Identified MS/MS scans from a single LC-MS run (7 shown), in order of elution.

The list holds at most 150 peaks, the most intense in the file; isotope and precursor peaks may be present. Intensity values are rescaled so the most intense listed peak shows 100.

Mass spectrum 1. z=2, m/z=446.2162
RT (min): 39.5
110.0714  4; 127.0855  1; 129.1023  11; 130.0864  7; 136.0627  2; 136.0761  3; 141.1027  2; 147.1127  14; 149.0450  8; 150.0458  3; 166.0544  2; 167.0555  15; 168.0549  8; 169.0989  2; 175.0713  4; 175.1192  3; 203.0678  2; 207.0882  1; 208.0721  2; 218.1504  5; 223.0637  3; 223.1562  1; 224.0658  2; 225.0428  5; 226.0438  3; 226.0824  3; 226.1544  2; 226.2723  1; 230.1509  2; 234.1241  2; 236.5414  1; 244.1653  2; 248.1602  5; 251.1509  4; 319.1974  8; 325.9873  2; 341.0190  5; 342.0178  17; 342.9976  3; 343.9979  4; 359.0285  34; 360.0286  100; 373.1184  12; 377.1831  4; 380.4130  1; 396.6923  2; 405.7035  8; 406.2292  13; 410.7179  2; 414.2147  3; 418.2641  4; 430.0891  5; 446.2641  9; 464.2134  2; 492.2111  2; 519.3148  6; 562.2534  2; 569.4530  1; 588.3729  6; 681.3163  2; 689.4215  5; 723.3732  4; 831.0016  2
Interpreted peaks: 129.1023 (y1-18) | 130.0864 (y1-17) | 147.1127 (y1) | 208.0721 (b2-18) | 226.0824 (b2) | 230.1509 (y2-18) | 248.1602 (y2) | 319.1974 (y3) | 373.1184 (b3) | 406.2292 (y4) | 414.2147 (precursor-64^2+) | 519.3148 (y5) | 681.3163 (b7-64)
Rank 1: (-17.03)-QNM(+15.99)LSATK - 0.99
Protein match: Mitochondrial carnitine carrier (CRC1, Q12289); Protein positions: 274-281; Observed mass: 890.418 Da; Order not fixed by the main ion series: Q1-N2

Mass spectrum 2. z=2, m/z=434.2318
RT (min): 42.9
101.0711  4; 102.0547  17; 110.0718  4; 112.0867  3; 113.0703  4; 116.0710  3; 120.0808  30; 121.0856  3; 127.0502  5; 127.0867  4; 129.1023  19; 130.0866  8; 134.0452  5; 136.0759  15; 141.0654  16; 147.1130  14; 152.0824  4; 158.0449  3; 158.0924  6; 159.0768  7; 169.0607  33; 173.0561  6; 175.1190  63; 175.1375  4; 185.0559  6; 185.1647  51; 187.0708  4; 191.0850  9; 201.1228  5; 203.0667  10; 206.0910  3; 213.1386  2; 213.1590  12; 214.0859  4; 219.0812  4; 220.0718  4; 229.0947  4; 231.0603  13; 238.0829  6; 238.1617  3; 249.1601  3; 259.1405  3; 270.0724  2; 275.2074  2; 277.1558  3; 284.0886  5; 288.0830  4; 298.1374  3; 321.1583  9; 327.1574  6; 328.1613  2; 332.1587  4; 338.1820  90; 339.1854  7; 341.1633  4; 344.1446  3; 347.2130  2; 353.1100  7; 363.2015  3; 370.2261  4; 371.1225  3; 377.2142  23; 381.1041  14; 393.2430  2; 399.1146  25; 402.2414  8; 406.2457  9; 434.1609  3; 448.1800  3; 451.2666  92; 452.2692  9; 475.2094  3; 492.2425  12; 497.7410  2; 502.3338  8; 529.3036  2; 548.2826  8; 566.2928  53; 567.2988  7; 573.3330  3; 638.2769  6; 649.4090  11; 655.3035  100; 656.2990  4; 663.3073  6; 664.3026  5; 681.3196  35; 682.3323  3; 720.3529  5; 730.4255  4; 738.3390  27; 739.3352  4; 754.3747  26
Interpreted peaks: 112.0867 (immonium R-17) | 136.0759 (immonium Y) | 158.0924 (y1-17) | 175.1190 (y1) | 185.1647 (a2) | 213.1590 (b2) | 259.1405 (y2-17) | 377.2142 (y3) | 475.2094 (y4-17) | 492.2425 (y4) | 638.2769 (y5-17) | 655.3035 (y5) | 754.3747 (y6)
Rank 1: IVYDTTR - 0.95
Protein match: J domain-containing protein 1 (JID1, Q12350); Protein positions: 144-150; Observed mass: 866.449 Da; Order not fixed by the main ion series: none

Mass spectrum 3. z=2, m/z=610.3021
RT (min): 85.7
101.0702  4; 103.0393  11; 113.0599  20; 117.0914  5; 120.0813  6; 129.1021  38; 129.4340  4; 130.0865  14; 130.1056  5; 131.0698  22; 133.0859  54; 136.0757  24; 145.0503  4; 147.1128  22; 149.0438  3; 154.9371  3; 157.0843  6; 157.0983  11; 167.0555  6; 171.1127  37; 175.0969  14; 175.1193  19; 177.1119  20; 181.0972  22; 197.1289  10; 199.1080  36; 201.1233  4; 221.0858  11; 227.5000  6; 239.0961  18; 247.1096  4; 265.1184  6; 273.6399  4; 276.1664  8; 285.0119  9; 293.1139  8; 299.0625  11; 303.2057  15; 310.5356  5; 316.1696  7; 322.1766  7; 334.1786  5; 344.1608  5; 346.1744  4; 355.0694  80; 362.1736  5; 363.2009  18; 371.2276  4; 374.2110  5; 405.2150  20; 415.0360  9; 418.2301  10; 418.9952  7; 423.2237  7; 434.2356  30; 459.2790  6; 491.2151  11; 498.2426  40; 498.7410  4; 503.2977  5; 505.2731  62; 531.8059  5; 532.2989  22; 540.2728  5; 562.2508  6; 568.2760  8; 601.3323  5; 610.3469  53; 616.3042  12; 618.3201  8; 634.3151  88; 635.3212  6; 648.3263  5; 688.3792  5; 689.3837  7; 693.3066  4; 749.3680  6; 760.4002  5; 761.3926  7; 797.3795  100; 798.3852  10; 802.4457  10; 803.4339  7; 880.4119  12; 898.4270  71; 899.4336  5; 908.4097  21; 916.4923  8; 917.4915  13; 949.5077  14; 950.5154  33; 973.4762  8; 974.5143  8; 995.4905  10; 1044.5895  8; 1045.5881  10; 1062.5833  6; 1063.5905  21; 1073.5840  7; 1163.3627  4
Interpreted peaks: 101.0702 (immonium Q) | 136.0757 (immonium Y) | 175.1193 (y1) | 197.1289 (a2) | 276.1664 (y2) | 322.1766 (b3) | 344.1608 (internal-PTY-18) | 346.1744 (y3-17) | 362.1736 (internal-PTY) | 363.2009 (y3) | 405.2150 (b4-18) | 423.2237 (b4) | 434.2356 (y4) | 491.2151 (internal-PTYE) | 498.2426 (y9^2+) | 498.7410 (y9^2+ 13C) | 505.2731 (y5) | 562.2508 (internal-PTYEA) | 568.2760 (b5-18) | 616.3042 (y6-18) | 634.3151 (y6) | 635.3212 (y6 13C) | 797.3795 (y7) | 798.3852 (y7 13C) | 880.4119 (y8-18) | 898.4270 (y8) | 899.4336 (y8 13C)
Rank 1: (-17.03)-QLPTYEAASTR - 0.99
Protein match: Carnitine O-acetyltransferase, mitochondrial (CAT2, P32796); Protein positions: 490-500; Observed mass: 1218.590 Da; Order not fixed by the main ion series: Q1-L2

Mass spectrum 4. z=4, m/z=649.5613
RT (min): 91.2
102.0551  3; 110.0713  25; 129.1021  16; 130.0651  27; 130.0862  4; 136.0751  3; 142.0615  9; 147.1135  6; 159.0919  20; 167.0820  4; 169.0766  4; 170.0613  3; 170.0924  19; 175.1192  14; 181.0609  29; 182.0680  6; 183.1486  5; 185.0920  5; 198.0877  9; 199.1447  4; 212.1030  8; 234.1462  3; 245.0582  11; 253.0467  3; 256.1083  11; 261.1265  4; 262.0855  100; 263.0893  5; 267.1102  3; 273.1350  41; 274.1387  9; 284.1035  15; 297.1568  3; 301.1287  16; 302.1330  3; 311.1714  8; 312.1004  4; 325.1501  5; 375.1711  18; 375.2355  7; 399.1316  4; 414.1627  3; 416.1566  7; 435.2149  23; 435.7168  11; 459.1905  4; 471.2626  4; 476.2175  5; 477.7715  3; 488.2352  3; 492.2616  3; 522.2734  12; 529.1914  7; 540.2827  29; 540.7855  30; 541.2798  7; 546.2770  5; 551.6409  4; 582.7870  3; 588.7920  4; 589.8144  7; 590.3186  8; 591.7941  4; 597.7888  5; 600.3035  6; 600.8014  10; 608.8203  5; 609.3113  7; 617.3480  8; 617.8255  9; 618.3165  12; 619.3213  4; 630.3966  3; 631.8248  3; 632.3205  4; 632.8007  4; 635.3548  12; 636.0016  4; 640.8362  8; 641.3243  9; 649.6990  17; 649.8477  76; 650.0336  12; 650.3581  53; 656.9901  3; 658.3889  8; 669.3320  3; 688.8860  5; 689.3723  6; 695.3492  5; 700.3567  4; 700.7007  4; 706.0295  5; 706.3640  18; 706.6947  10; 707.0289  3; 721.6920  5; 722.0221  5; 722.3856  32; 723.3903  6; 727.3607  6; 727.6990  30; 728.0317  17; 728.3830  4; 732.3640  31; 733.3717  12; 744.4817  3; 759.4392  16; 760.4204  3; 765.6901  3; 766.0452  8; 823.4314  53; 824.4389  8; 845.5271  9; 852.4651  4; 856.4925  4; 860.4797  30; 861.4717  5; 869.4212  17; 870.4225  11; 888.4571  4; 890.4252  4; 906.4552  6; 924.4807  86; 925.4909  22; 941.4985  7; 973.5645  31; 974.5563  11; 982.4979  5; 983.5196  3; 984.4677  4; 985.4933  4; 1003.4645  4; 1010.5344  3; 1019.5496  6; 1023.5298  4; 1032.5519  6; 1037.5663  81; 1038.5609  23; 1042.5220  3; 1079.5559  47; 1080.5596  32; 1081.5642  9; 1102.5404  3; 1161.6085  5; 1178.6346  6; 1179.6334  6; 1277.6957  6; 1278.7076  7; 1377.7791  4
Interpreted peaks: 102.0551 (immonium E) | 110.0713 (immonium H) | 159.0919 (immonium W) | 175.1192 (y1) | 273.1350 (a2) | 274.1387 (a2 13C) | 284.1035 (b2-17) | 301.1287 (b2) | 302.1330 (b2 13C) | 399.1316 (b3-17) | 414.1627 (internal-DPNS) | 416.1566 (b3) | 435.2149 (y7^2+) | 435.7168 (y7^2+ 13C) | 529.1914 (internal-PNSDD) | 540.2827 (y9^2+) | 540.7855 (y9^2+ 13C) | 589.8144 (y10^2+) | 590.3186 (y10^2+ 13C) | 600.3035 (y5-18) | 618.3165 (y5) | 619.3213 (y5 13C) | 656.9901 (y17^3+) | 688.8860 (y12^2+) | 727.3607 (y19^3+) | 732.3640 (y6) | 733.3717 (y6 13C) | 869.4212 (y7) | 870.4225 (y7 13C) | 982.4979 (y8) | 1079.5559 (y9) | 1080.5596 (y9 13C) | 1081.5642 (y9 13C2) | 1161.6085 (y10-17) | 1178.6346 (y10) | 1179.6334 (y10 13C) | 1277.6957 (y11) | 1278.7076 (y11 13C)
Rank 1: NWDPNSDDM(+15.99)KVVVPLHNSINER - 0.99
Protein match: Holocytochrome-c1 synthase (CYT2, Q00873); Protein positions: 94-115; Observed mass: 2594.216 Da; Order not fixed by the main ion series: N1-W2, P4-N5, S6-K10, S18-E21
Likely also present: NM(+15.99)LTTSLM(+15.99)SIR [z=2] - 262.0855 (b2) | 375.1711 (b3) | 375.2355 (y3) | 476.2175 (b4) | 522.2734 (y4) | 635.3548 (y5) | 722.3856 (y6) | 823.4314 (y7) | 924.4807 (y8) | 1037.5663 (y9)

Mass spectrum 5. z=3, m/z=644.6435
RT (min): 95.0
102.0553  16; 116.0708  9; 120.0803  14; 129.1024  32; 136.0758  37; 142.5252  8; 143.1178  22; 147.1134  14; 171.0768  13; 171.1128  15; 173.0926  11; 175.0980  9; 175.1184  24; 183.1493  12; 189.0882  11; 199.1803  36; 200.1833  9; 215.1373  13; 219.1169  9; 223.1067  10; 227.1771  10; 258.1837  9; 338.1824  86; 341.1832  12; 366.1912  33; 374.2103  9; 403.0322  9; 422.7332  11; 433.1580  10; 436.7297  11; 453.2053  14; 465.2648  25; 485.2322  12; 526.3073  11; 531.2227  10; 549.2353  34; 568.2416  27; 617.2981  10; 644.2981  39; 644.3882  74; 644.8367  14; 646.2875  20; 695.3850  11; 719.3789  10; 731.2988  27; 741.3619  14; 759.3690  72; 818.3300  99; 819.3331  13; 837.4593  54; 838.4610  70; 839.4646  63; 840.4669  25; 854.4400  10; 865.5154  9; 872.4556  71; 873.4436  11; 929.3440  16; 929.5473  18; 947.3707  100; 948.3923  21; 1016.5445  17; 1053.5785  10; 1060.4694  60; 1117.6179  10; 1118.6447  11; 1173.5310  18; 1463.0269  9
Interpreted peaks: 102.0553 (immonium E) | 136.0758 (immonium Y) | 175.1184 (y1) | 199.1803 (internal-II-28) | 200.1833 (internal-II-28 13C) | 227.1771 (internal-II) | 338.1824 (y2) | 341.1832 (internal-KDP) | 436.7297 (b8^2+) | 453.2053 (y3) | 485.2322 (b5-64) | 531.2227 (b5-18) | 549.2353 (b5) | 568.2416 (y4) | 646.2875 (b6) | 731.2988 (y5) | 741.3619 (b7-18) | 759.3690 (b7) | 818.3300 (y6) | 819.3331 (y6 13C) | 854.4400 (b8-18) | 872.4556 (b8) | 947.3707 (y7) | 1060.4694 (y8) | 1173.5310 (y9)
Rank 1: GTM(+15.99)KDPIIIESYDDYR - 0.90
Protein match: Cytochrome c oxidase subunit 4, mitochondrial (COX4, P04037); Protein positions: 92-107; Observed mass: 1930.909 Da; Order not fixed by the main ion series: G1-D5

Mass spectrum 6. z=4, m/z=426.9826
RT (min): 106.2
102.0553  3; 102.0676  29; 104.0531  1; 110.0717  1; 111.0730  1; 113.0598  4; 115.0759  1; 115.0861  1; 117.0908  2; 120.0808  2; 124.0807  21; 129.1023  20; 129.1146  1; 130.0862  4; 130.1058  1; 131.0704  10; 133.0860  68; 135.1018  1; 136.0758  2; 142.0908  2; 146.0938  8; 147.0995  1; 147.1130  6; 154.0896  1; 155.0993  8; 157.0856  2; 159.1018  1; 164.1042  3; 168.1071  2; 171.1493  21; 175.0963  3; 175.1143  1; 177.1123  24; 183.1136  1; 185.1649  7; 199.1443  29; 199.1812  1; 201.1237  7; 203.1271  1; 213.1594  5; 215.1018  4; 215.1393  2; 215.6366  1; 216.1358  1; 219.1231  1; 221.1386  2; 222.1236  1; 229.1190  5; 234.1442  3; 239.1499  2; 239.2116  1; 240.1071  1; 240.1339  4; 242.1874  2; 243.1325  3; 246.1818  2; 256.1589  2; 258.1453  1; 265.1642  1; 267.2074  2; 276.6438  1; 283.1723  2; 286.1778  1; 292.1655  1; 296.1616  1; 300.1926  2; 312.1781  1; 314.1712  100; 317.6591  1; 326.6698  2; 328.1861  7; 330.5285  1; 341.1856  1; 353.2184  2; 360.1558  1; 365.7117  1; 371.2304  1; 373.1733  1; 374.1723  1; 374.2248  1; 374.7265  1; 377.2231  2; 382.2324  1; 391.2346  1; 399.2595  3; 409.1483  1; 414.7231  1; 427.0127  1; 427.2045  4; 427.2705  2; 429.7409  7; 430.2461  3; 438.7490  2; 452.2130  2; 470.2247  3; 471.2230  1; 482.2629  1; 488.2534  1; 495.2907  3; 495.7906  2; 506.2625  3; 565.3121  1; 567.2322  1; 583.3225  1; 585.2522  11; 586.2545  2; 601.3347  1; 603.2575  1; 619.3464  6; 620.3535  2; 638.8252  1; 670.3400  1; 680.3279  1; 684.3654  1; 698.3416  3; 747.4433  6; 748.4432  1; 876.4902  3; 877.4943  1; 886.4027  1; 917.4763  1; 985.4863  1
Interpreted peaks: 102.0553 (a1) | 104.0531 (immonium M) | 129.1023 (y1-18) | 130.0862 (y1-17) | 130.1058 (y1-18 13C) | 147.1130 (y1) | 246.1818 (y2) | 330.5285 (y8^3+) | 341.1856 (b3-18) | 365.7117 (y6-17^2+) | 374.2248 (y6^2+) | 374.7265 (y6^2+ 13C) | 377.2231 (y3) | 429.7409 (y7-18^2+) | 430.2461 (y7-18^2+ 13C) | 438.7490 (y7^2+) | 470.2247 (b4-18) | 488.2534 (y4-18) | 495.2907 (y8^2+) | 495.7906 (y8^2+ 13C) | 506.2625 (y4) | 585.2522 (b5-18) | 586.2545 (b5-18 13C) | 601.3347 (y5-18) | 603.2575 (b5) | 619.3464 (y5) | 620.3535 (y5 13C) | 698.3416 (b6-18) | 747.4433 (y6) | 748.4432 (y6 13C) | 876.4902 (y7) | 877.4943 (y7 13C)
Rank 1: ETKEDLIEKLEMVK - 0.90
Protein match: D-lactate dehydrogenase [cytochrome] 1, mitochondrial (DLD1, P32891); Protein positions: 68-81; Observed mass: 1703.901 Da; Order not fixed by the main ion series: E1-D5

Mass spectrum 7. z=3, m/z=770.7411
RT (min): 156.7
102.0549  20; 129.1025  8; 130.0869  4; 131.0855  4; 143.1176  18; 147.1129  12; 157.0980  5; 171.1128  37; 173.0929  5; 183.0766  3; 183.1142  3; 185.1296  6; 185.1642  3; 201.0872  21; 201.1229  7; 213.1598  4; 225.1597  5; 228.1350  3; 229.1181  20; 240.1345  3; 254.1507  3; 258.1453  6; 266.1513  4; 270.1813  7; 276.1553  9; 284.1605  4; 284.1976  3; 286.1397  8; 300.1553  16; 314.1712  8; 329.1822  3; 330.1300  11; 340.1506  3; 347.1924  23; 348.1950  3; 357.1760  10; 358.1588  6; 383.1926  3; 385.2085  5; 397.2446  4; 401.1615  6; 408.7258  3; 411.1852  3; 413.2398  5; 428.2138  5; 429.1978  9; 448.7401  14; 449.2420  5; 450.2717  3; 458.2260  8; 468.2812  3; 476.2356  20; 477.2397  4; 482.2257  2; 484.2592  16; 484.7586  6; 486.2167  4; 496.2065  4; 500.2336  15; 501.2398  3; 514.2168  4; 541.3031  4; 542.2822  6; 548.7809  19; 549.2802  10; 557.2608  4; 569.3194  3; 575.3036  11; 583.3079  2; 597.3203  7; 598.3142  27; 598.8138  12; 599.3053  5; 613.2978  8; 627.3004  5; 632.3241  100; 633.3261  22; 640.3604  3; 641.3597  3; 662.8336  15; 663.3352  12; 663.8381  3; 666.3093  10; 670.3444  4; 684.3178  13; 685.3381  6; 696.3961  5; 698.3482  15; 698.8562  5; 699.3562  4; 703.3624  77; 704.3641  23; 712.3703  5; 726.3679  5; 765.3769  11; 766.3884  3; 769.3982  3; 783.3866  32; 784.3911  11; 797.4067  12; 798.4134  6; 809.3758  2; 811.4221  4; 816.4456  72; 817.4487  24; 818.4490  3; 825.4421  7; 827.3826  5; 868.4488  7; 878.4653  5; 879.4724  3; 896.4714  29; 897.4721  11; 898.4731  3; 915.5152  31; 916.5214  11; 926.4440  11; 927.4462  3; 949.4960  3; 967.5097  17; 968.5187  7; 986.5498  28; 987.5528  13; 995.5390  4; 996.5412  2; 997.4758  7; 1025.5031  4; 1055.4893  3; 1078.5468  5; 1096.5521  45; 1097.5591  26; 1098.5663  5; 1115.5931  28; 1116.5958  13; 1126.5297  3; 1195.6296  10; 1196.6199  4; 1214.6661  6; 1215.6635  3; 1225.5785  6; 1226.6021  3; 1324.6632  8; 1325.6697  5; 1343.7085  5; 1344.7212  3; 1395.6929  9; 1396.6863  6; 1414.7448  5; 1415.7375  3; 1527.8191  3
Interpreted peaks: 102.0549 (immonium E) | 129.1025 (y1-18) | 130.0869 (y1-17) | 143.1176 (a2) | 147.1129 (y1) | 157.0980 (internal-GV) | 171.1128 (b2) | 173.0929 (internal-AE-28) | 183.0766 (internal-AE-18) | 185.1296 (internal-LA) | 185.1642 (internal-VL-28) | 201.0872 (internal-AE) | 201.1229 (internal-EV-28) | 213.1598 (internal-VL) | 228.1350 (internal-AGV) | 229.1181 (internal-EV) | 258.1453 (y2-18) | 266.1513 (internal-PSV-18) | 270.1813 (b3) | 276.1553 (y2) | 284.1605 (internal-PSV) | 284.1976 (internal-VLA) | 286.1397 (internal-AVD) | 300.1553 (internal-AEV) | 314.1712 (internal-LAE) | 329.1822 (y3-18) | 330.1300 (internal-VDD) | 340.1506 (internal-EVE-18) | 347.1924 (y3) | 348.1950 (y3 13C) | 357.1760 (internal-AGVE) | 358.1588 (internal-EVE) | 385.2085 (b4) | 397.2446 (internal-PSVL) | 408.7258 (y8^2+) | 413.2398 (internal-VLAE) | 429.1978 (internal-AEVE) | 458.2260 (y4-18) | 468.2812 (internal-PSVLA) | 476.2356 (y4) | 477.2397 (y4 13C) | 482.2257 (b5-18) | 500.2336 (b5) | 501.2398 (b5 13C) | 575.3036 (y5) | 597.3203 (internal-PSVLAE) | 632.3241 (y6) | 633.3261 (y6 13C) | 666.3093 (b7-18) | 684.3178 (b7) | 703.3624 (y7) | 704.3641 (y7 13C) | 765.3769 (b8-18) | 783.3866 (b8) | 784.3911 (b8 13C) | 816.4456 (y8) | 817.4487 (y8 13C) | 818.4490 (y8 13C2) | 878.4653 (b9-18) | 879.4724 (b9-18 13C) | 896.4714 (b9) | 897.4721 (b9 13C) | 898.4731 (b9 13C2) | 915.5152 (y9) | 916.5214 (y9 13C) | 949.4960 (b10-18) | 967.5097 (b10) | 968.5187 (b10 13C) | 986.5498 (y10) | 987.5528 (y10 13C) | 1078.5468 (b11-18) | 1096.5521 (b11) | 1097.5591 (b11 13C) | 1098.5663 (b11 13C2) | 1115.5931 (y11) | 1116.5958 (y11 13C) | 1195.6296 (b12) | 1214.6661 (y12) | 1215.6635 (y12 13C) | 1324.6632 (b13) | 1325.6697 (b13 13C) | 1343.7085 (y13) | 1344.7212 (y13 13C) | 1395.6929 (b14) | 1396.6863 (b14 13C) | 1414.7448 (y14) | 1415.7375 (y14 13C) | 1527.8191 (y15)
Rank 1: VAVDDPSVLAEVEAVLAGVEAEK - 0.99
Observed mass: 2309.201 Da; Order not fixed by the main ion series: V1-A2, P6-S7

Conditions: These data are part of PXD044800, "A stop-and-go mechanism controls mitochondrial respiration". Sample: Saccharomyces cerevisiae. Mitochondria solubilised in digitonin for blue-native PAGE slices, or in Laemmli buffer for SDS-PAGE sections; in-gel tryptic digestion; nano-LC C18 reversed phase; Orbitrap Exploris 480, positive mode, data-dependent HCD MS/MS, label-free. Recorded for this sample: material: mitochondria. Digested with trypsin. Source instrument: Orbitrap Exploris 480.